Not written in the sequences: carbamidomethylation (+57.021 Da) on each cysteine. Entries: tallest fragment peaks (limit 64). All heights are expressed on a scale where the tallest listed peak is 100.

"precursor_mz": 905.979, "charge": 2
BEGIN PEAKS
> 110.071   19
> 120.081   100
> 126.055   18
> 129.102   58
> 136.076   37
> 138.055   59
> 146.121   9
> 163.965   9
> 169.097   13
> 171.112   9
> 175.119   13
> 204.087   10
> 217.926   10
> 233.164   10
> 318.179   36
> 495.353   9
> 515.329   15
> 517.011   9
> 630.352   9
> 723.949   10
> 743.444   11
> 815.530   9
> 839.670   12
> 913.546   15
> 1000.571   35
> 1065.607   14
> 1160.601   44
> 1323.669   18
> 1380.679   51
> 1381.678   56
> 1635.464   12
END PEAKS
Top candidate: IGFLGYCSGLIDNLIR
Est. probability: 0.99
Close rivals: none found
Modified residues: only the fixed ones
Precursor neutral mass: 1809.943 Da
Fragment ions:
BEGIN PEAKS
> 110.071   19 n/a
> 120.081   100 immonium F
> 126.055   18 n/a
> 129.102   58 n/a
> 136.076   37 immonium Y
> 138.055   59 n/a
> 146.121   9 n/a
> 163.965   9 n/a
> 169.097   13 n/a
> 171.112   9 b2
> 175.119   13 y1
> 204.087   10 n/a
> 217.926   10 n/a
> 233.164   10 n/a
> 318.179   36 b3
> 495.353   9 n/a
> 515.329   15 y4
> 517.011   9 n/a
> 630.352   9 y5
> 723.949   10 n/a
> 743.444   11 y6
> 815.530   9 n/a
> 839.670   12 n/a
> 913.546   15 y8
> 1000.571   35 y9
> 1065.607   14 n/a
> 1160.601   44 y10
> 1323.669   18 y11
> 1380.679   51 y12
> 1381.678   56 y12 13C
> 1635.464   12 n/a
END PEAKS

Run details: Derived from Homo sapiens. Recorded for this sample: extract: diGly (K-epsilon-GG) ubiquitin remnant enrichment; method: triplex SILAC (light/medium/heavy), basic reversed-phase fractionation, Q Exactive; silac mix: light lenalidomide 1 uM, medium lenalidomide 0.1 uM, heavy DMSO; fraction: 2. Fragment ions were generated by HCD.